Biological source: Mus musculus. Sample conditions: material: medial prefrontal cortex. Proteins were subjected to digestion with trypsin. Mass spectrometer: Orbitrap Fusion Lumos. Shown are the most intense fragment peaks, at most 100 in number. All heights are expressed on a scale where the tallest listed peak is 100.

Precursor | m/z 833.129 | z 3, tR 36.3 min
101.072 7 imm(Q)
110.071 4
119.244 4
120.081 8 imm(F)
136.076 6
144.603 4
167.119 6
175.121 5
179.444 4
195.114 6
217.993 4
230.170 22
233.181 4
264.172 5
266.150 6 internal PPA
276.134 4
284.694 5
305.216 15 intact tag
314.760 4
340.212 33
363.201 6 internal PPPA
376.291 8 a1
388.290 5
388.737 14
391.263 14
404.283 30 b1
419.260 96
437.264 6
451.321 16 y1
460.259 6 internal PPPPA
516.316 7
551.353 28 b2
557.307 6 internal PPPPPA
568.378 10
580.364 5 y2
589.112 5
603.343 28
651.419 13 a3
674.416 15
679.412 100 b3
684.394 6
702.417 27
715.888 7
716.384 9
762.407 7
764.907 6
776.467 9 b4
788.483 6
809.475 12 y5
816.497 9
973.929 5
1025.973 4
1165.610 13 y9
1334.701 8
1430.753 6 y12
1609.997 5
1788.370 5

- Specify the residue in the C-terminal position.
  Lysine, written K.

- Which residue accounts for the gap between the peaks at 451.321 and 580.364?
  For a gap of 129.043, the match is glutamate (E), with residue mass 129.043.

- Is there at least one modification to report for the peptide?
  Yes, it has a TMTpro tag on the N-terminus and a TMTpro tag on K19.

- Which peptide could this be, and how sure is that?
  [TMTpro]-VFQPPPPPPAPSGDGATEK[TMTpro]
Estimated probability: 99%

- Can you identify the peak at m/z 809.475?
  The ion y5 gives the peak at m/z 809.475; it corresponds to the last 5 residues (GATEK), charge 1+.